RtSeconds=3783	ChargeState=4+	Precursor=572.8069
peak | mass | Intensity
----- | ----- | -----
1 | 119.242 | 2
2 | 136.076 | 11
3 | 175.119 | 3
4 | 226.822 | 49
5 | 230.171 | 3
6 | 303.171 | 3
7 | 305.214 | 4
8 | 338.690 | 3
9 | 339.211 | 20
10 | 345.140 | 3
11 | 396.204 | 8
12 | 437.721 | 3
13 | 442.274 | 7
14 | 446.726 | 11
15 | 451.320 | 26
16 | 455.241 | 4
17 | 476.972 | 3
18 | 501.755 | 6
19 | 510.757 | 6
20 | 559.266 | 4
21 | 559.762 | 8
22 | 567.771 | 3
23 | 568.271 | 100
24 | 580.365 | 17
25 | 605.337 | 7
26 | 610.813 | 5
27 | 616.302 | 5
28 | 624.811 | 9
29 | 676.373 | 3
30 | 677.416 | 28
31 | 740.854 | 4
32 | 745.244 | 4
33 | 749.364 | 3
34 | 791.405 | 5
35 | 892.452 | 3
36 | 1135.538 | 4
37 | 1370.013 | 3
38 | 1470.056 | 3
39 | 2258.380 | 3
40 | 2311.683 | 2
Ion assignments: 451.320 = y1; 580.365 = y2; 677.416 = y3; 339.211 = y3^2+; 442.274 = b1; 605.337 = b2; 303.171 = b2^2+; 676.373 = b3; 338.690 = b3^2+; 791.405 = b4; 396.204 = b4^2+; 892.452 = b5; 446.726 = b5^2+; 510.757 = b6^2+; 1135.538 = b7; 568.271 = b7^2+; 624.811 = b8^2+; 437.721 = b5-H2O^2+; 501.755 = b6-H2O^2+; 559.266 = b7-H2O^2+; 559.762 = b7-NH3^2+; 616.302 = b8-NH3^2+; 740.854 = b10-H2O^2+; 345.140 = internal DTQ; 136.076 = imm Y; 305.214 = whole tag
ID: (+304.21)-HYADTQDLYSLPEK(+304.21) [almost certain]
Chemical formula: C91[13C]14H160N20[15N]4O32
Monoisotopic mass: 2287.1982 Da
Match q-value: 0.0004
Precursor neutral mass: 2287.198 Da

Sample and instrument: The sample was digested using trypsin. Instrument used: Orbitrap Fusion Lumos.